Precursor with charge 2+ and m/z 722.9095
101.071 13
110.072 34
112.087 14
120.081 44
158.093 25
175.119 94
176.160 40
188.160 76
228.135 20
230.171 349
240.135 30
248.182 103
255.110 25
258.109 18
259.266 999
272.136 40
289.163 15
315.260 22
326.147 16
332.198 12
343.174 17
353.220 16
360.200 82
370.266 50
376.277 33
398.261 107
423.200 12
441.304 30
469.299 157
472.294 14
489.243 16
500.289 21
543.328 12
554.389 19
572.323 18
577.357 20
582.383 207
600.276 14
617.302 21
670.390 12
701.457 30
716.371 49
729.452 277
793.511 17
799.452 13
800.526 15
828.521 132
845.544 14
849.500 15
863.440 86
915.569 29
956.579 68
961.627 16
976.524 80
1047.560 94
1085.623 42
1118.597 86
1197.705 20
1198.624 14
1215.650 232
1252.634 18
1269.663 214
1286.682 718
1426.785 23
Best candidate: (tmt)-PAALFVQEANR (99%)
PTMs: a TMT 6/10/11-plex tag on the N-terminus | Formula: C62[13C]4H106N17[15N]O18 | Precursor mass error: +0.5 ppm | Bond coverage: 10 of 10 | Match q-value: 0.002 | From protein: HPr-like protein Crh (crh, O06976) | Location: 18-28 | Taxon: Bacillus subtilis | Neutral mass: 1443.804 Da | Order taken from the database: none
Annotation: 175.119 y1 | 289.163 y2 | 360.200 y3 | 489.243 y4 | 617.302 y5 | 716.371 y6 | 863.440 y7 | 976.524 y8 | 1047.560 y9 | 1118.597 y10 | 398.261 b2 | 469.299 b3 | 582.383 b4 | 729.452 b5 | 828.521 b6 | 956.579 b7 | 1085.623 b8 | 158.093 y1-17 | 272.136 y2-17 | 343.174 y3-17 | 600.276 y5-17 | 370.266 a2 | 441.304 a3 | 554.389 a4 | 701.457 a5 | 800.526 a6 | 332.198 internal ALF | 101.071 Imm-Q | 112.087 Imm-R-17 | 120.081 Imm-F | 230.171 cleaved tag

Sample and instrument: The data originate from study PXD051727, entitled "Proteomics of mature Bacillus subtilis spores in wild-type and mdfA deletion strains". Sampled organism(s): Bacillus subtilis PY79. Conditions of this sample: strain: PY79; material: mature spores; extract: high pH reversed-phase peptide fraction; fraction: 6. For digestion, trypsin was used. These spectra were measured on Orbitrap Fusion.